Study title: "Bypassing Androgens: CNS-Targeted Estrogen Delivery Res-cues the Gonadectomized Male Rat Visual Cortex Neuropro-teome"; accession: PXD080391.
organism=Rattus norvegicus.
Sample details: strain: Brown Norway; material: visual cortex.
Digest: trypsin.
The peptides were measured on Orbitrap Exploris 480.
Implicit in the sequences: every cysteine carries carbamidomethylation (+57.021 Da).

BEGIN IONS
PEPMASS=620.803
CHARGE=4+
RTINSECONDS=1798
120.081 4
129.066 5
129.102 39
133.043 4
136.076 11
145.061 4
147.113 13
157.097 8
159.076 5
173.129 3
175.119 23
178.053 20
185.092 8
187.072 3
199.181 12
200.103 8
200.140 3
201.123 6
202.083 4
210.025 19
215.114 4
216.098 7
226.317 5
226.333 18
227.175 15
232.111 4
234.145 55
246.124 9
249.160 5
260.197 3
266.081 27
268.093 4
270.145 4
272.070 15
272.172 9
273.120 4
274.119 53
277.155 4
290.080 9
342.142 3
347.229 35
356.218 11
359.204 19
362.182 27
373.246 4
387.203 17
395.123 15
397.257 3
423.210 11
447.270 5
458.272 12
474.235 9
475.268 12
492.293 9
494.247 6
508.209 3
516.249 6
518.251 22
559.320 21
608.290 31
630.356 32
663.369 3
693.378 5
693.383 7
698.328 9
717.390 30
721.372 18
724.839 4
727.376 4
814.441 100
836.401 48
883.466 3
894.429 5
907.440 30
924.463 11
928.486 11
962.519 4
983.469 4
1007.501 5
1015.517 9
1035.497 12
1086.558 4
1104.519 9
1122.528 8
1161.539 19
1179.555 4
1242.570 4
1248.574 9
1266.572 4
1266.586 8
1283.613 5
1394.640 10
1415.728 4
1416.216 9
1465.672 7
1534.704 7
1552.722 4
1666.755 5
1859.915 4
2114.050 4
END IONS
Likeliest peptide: REHANIDAQSGSQASNPSATVSPR
Estimated confidence: 99%
Competing matches: none found
PTMs: none | Formula: C99H162N36O39 | Theoretical neutral mass: 2479.1800 Da | Protein match: NAD-dependent protein deacetylase sirtuin-2 (Sirt2, Q5RJQ4) | Observed mass: 2479.183 Da | Residues whose order the peaks leave open: R1-H3
Peaks accounted for:
| m/z | ion |
|---|---|
| 175.119 | y1+ |
| 272.172 | y2+ |
| 359.204 | y3+ |
| 458.272 | y4+ |
| 559.320 | y5+ |
| 630.356 | y6+ |
| 717.390 | y7+ |
| 814.441 | y8+ |
| 928.486 | y9+ |
| 1015.517 | y10+ |
| 1086.558 | y11+ |
| 423.210 | b3+ |
| 494.247 | b4+ |
| 608.290 | b5+ |
| 721.372 | b6+ |
| 836.401 | b7+ |
| 907.440 | b8+ |
| 1035.497 | b9+ |
| 518.251 | b9++ |
| 1122.528 | b10+ |
| 1179.555 | b11+ |
| 1266.586 | b12+ |
| 1394.640 | b13+ |
| 1465.672 | b14+ |
| 1552.722 | b15+ |
| 1666.755 | b16+ |
| 1104.519 | b10-H2O+ |
| 1161.539 | b11-H2O+ |
| 1248.574 | b12-H2O+ |
| 1534.704 | b15-H2O+ |
| 693.378 | a6+ |
| 1007.501 | a9+ |
| 145.061 | internal-SG |
| 157.097 | internal-PS-CO |
| 159.076 | internal-AS |
| 173.129 | internal-TV-CO |
| 185.092 | internal-PS |
| 187.072 | internal-DA |
| 200.103 | internal-AQ |
| 201.123 | internal-TV |
| 202.083 | internal-SN |
| 216.098 | internal-QS |
| 273.120 | internal-QSG |